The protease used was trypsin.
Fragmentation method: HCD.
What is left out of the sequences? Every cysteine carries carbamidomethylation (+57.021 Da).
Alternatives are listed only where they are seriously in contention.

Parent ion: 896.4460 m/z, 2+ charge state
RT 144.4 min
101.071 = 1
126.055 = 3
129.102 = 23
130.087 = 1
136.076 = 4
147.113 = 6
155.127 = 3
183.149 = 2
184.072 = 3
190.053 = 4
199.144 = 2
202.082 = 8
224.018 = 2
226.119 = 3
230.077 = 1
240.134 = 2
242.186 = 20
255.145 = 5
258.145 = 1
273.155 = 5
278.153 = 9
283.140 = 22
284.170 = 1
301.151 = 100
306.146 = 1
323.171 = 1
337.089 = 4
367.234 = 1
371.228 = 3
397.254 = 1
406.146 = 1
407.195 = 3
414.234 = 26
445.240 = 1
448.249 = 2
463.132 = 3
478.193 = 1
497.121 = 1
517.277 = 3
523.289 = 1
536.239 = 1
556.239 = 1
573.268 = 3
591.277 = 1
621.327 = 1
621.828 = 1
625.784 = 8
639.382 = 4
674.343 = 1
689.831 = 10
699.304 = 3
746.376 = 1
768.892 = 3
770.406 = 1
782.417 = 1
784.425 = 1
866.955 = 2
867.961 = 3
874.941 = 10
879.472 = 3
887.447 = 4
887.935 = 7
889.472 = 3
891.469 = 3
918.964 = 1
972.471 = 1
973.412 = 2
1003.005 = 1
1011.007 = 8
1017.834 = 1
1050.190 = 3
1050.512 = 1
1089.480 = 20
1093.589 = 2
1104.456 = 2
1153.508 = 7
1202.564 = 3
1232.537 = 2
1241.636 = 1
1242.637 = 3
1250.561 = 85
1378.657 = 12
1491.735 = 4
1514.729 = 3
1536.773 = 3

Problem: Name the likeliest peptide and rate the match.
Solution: (+43.01)-GTVIKPPVEEYEEMK
Match probability: 0.99
Runners-up: none in contention

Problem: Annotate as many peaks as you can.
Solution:
mz,ion
129.102,y1-H2O
130.087,y1-NH3
136.076,immonium Y
147.113,y1
184.072,b2-H2O
202.082,b2
242.186,int. IK
273.155,a3
278.153,y2
283.140,b3-H2O
301.151,b3
407.195,y3
414.234,b4
536.239,y4
625.784,y10++
639.382,b6
689.831,y11++
699.304,y5
746.376,y12++
887.447,prec-H2O++
887.935,prec-NH3++
1093.589,b10
1153.508,y9
1250.561,y10
1378.657,y11
1491.735,y12
1514.729,b13

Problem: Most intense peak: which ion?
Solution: m/z 301.151 = b3; the first 3 residues (GTV), charge 1+.

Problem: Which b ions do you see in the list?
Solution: b2, b3, b4, b6, b10 and b13.

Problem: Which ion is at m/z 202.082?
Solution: m/z 202.082, ion b2, the first 2 residues (GT), charge 1+.

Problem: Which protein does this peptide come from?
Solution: Ankycorbin (RAI14, Q9P0K7), residues 566 to 580.